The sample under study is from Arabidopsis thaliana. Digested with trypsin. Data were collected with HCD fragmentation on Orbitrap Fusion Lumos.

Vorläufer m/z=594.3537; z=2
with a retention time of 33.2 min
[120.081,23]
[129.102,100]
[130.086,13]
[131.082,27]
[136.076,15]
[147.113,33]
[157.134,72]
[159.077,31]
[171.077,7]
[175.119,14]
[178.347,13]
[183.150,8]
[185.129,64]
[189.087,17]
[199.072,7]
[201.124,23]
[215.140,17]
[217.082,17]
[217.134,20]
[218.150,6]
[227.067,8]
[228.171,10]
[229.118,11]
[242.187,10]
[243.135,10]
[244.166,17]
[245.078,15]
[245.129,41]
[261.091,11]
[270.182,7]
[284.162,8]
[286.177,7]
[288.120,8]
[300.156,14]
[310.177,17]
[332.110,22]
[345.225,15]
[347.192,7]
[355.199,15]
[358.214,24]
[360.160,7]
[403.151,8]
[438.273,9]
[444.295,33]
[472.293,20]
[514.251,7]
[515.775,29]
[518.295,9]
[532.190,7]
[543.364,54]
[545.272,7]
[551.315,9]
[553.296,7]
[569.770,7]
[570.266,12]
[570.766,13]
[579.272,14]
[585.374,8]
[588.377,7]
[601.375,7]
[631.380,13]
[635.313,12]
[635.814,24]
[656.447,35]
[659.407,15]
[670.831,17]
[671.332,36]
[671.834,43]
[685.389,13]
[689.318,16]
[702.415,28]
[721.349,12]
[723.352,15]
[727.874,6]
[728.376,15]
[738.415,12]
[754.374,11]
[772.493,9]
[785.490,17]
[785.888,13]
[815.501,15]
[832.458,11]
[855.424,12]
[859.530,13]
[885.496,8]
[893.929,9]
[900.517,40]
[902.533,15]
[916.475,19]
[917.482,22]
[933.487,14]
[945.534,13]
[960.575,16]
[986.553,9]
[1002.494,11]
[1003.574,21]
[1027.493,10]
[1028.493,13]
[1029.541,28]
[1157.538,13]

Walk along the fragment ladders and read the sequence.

The precursor at m/z 594.3537, charge 2+, has a neutral mass of 1186.693 Da.

For the y series, read from the C-terminus and start from water plus a proton (19.018):
y1 147.113: +128.095 = K
y2 218.150: +71.037 = A
y3 347.192: +129.042 = E
y4 518.295: +171.103 = K(+43.01)
y5 631.380: +113.085 = L/I
y6 702.415: +71.035 = A
y7 815.501: +113.086 = L/I
y8 902.533: +87.032 = S
y9 1003.574: +101.041 = T
What is left from the last y ion to MH+: 184.13 = tentatively A + L/I, order unknown

We read the b series from the N-terminus, starting from a proton (1.007):
b2 185.129: +184.122 = tentatively A + L/I, order unknown
b3 286.177: +101.048 = T

These steps get as far as [184.122]TSLALK(+43.01)EAK, leaving the gaps open. Read L as L or I.

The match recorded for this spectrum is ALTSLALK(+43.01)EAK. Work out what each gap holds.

184.122 = AL (calculated 184.121)
The whole peptide comes to 1186.692 Da, against 1186.693 measured.

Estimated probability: 90%
Fragment assignments:
147.113 y1
218.150 y2
347.192 y3
518.295 y4
631.380 y5
702.415 y6
815.501 y7
902.533 y8
1003.574 y9
185.129 b2
286.177 b3
129.102 y1-H2O
130.086 y1-NH3
201.124 y2-NH3
685.389 y6-NH3
885.496 y8-NH3
986.553 y9-NH3
355.199 b4-H2O
157.134 a2